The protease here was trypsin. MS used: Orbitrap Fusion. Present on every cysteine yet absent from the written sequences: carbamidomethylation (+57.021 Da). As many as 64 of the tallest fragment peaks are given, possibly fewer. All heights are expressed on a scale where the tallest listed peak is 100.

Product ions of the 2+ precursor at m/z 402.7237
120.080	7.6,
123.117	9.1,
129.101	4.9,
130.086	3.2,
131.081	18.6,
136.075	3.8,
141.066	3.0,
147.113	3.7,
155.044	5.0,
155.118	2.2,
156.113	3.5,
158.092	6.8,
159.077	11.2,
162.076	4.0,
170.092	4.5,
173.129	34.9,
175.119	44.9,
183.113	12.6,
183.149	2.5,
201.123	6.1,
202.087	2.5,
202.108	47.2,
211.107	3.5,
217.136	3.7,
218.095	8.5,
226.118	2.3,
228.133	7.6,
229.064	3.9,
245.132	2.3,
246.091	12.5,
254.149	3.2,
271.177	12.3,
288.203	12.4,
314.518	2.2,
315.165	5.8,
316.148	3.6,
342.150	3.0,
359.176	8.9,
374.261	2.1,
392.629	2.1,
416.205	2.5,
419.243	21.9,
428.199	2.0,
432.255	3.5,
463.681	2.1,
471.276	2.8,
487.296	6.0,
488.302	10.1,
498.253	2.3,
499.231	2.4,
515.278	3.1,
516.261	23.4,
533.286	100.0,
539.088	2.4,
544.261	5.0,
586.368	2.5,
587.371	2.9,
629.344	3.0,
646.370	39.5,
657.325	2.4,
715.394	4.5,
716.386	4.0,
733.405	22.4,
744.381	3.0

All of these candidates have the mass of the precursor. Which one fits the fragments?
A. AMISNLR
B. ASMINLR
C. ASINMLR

Result: C, ASINMLR.

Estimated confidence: confident, 99%
Peak labels: y1 (175.119); y2 (288.203); y3 (419.243); y4 (533.286); y5 (646.370); y6 (733.405); b2 (159.077); y1-NH3 (158.092); y2-NH3 (271.177); y4-H2O (515.278); y4-NH3 (516.261); y5-NH3 (629.344); y6-H2O (715.394); b2-H2O (141.066); b3-H2O (254.149); b5-H2O (499.231); a2 (131.081); internal-SI-CO (173.129); internal-SI-H2O (183.113); internal-SI (201.123); internal-ML-CO (217.136); internal-NM-CO (218.095); internal-IN (228.133); internal-ML (245.132); internal-NM (246.091); internal-SIN (315.165); internal-INM (359.176)